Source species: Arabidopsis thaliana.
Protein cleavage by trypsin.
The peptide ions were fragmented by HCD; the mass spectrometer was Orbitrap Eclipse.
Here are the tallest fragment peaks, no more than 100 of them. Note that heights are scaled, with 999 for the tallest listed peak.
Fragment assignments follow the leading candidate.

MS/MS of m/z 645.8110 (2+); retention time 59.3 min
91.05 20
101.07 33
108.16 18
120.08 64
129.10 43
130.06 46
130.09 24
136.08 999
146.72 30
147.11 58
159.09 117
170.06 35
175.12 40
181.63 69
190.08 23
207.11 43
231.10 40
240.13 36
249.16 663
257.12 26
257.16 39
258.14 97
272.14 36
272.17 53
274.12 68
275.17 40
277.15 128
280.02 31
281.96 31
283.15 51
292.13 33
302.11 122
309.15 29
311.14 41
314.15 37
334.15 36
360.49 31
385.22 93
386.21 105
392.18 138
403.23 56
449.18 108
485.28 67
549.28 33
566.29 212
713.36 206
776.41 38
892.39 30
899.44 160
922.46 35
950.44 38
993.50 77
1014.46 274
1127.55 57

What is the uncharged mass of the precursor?
1289.607 Da, calculated as (m/z − 1.00728) × 2.

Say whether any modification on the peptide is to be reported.
No, none.

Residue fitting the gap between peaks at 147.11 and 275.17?
That is a gap of 128.06, so it matches glutamine (Q) (residue mass 128.06).

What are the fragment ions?
147.11: y1
275.17: y2
403.23: y3
566.29: y4
713.36: y5
899.44: y6
1014.46: y7
1127.55: y8
277.15: b2
392.18: b3
129.10: y1-H2O
130.09: y1-NH3
257.16: y2-H2O
258.14: y2-NH3
385.22: y3-H2O
249.16: a2
257.12: internal-QQ
274.12: internal-DW-CO
283.15: internal-FY-CO
292.13: internal-YQ
302.11: internal-DW
311.14: internal-FY
334.15: internal-WF
449.18: internal-DWF
101.07: imm Q
120.08: imm F
136.08: imm Y
159.09: imm W

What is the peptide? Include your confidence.
1) YLDWFYQQK, 99%

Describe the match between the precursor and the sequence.
theoretical_mz=645.8113; error=-0.5 ppm.

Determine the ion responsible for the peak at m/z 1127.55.
At m/z 1127.55 the ion is y8, which denotes the last 8 residues (LDWFYQQK), charge 1+.